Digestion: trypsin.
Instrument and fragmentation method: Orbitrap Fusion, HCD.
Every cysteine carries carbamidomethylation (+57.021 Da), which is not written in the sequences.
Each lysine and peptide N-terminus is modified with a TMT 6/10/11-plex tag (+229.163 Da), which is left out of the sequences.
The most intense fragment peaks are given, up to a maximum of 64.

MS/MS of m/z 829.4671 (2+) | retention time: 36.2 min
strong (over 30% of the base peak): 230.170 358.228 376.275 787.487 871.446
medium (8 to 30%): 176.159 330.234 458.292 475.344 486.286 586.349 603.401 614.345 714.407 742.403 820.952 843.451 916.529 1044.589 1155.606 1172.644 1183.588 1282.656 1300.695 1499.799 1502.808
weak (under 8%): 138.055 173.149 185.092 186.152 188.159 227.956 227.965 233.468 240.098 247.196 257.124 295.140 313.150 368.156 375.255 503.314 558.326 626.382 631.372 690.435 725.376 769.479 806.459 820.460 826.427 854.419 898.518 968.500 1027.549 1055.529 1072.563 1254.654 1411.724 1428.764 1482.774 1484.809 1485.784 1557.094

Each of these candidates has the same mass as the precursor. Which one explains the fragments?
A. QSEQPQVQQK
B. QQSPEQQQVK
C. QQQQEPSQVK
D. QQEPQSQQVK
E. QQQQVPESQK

It's C: QQQQEPSQVK. b and y ion matches: 4 for A, 10 for B, 18 for C, 10 for D and 10 for E.

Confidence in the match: 0.99
Fragment assignments:
- 185.092: PS internal
- 230.170: cleaved tag
- 257.124: QQ internal
- 295.140: PSQ-H2O internal
- 313.150: PSQ internal
- 330.234: a(1)
- 358.228: b(1)
- 376.275: y(1)
- 458.292: a(2)
- 475.344: y(2)
- 486.286: b(2)
- 586.349: a(3)
- 603.401: y(3)
- 614.345: b(3)
- 690.435: y(4)
- 714.407: a(4)
- 725.376: b(4)-NH3
- 742.403: b(4)
- 769.479: y(5)-H2O
- 787.487: y(5)
- 820.460: parent-H2O²⁺
- 820.952: parent-NH3²⁺
- 843.451: a(5)
- 854.419: b(5)-NH3
- 871.446: b(5)
- 898.518: y(6)-H2O
- 916.529: y(6)
- 968.500: b(6)
- 1044.589: y(7)
- 1055.529: b(7)
- 1172.644: y(8)
- 1183.588: b(8)
- 1254.654: a(9)
- 1282.656: b(9)
- 1300.695: y(9)